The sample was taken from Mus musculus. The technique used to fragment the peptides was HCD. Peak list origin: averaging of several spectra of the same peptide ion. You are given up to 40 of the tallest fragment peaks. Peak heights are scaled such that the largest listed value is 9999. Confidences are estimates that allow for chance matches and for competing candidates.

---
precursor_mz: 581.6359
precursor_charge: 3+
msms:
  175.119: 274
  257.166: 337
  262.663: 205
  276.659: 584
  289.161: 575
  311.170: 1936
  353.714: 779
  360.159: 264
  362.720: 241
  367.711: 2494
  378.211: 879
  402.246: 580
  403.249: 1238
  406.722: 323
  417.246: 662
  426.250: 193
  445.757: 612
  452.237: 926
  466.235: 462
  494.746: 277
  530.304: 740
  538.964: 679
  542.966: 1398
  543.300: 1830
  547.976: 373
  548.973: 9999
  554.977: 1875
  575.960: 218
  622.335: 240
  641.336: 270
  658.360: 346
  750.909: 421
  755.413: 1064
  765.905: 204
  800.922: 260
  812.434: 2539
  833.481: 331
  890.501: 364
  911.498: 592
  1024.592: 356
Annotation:
- 175.12: y1
- 276.66: b3++
- 289.16: y3
- 311.17: b4-H3PO4++
- 360.16: b4++
- 367.71: b5-H3PO4++
- 378.21: y7++
- 402.25: y4
- 406.72: y8++
- 417.25: b6-H3PO4++
- 445.76: b7-H3PO4++
- 466.24: b6++
- 494.75: b7++
- 530.30: y5
- 548.97: prec-H3PO4+++
- 575.96: prec-NH3+++
- 641.34: y6-NH3
- 658.36: y6
- 755.41: y7
- 812.43: y8
- 833.48: b6-H3PO4
- 890.50: b7-H3PO4
- 911.50: y9
- 1024.59: y10
Rank 1: [iTRAQ4plex]-NRHS[Phospho]LVGPQQIGGR (high, 99%)
Modified residues: an iTRAQ 4-plex tag on the N-terminus and phosphorylation on S4
Molecular formula: C67[13C]3H120N26[15N]O23P
Share of listed intensity explained: 70%
Cleavages seen: 10 of 13
Protein match: SH3KBP1-binding protein 1 (Shkbp1, Q6P7W2)
Protein's organism: Mus musculus